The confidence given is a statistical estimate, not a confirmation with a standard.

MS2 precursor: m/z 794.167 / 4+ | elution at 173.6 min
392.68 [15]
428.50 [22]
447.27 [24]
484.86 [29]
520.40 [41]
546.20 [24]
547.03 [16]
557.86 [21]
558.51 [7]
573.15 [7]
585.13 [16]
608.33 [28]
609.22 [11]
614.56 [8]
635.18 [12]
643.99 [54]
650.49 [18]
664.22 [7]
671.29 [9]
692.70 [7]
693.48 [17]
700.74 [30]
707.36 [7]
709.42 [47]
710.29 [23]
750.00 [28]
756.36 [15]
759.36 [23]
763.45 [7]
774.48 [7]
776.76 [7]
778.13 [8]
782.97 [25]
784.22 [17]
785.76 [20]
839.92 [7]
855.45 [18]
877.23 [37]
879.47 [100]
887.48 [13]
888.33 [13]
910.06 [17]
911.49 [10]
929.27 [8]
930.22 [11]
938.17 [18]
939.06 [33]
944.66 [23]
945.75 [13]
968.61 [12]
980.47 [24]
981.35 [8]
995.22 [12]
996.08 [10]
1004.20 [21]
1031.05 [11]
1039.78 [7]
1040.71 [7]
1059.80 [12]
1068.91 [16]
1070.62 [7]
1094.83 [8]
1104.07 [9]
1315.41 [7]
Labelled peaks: 447.27 -> y2; 546.20 -> y3; 557.86 -> y8(2+); 608.33 -> y9(2+); 643.99 -> y10(2+); 709.42 -> y11(2+); 887.48 -> y14(2+); 938.17 -> y15(2+); 671.29 -> b5; 855.45 -> b7; 968.61 -> b8; 1039.78 -> b9; 520.40 -> b9(2+); 879.47 -> b15(2+); 944.66 -> b16(2+); 756.36 -> b13-18(2+) or a6
Suggested sequence: (tmt)-GEAIALAIAQ(deam)MTEQVMATC(cam)DHGVVAK(tmt)
Probability correct: 85%
Lower-ranked matches: (tmt)-GEAIALAIAQMTEQ(deam)VMATC(cam)DHGVVAK(tmt) 5%
Mods: a TMT 6/10/11-plex tag on the N-terminus, deamidation on Q10, carbamidomethylation on C19 and a TMT 6/10/11-plex tag on K26 | Explained intensity: 39% | Bond coverage: 12 of 25 | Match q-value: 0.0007 | Taxon: Paratrimastix pyriformis

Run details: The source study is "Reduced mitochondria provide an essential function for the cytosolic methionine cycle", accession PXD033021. Sample: Paratrimastix pyriformis. The sample: material: cells; tmt channels: differential centrifugation subcellular fractions (LOPIT). Proteins were cut into peptides with trypsin. The instrument in this experiment was Orbitrap Fusion; ions were fragmented by CID. Fragment masses are of low resolution, good to about 0.5 m/z.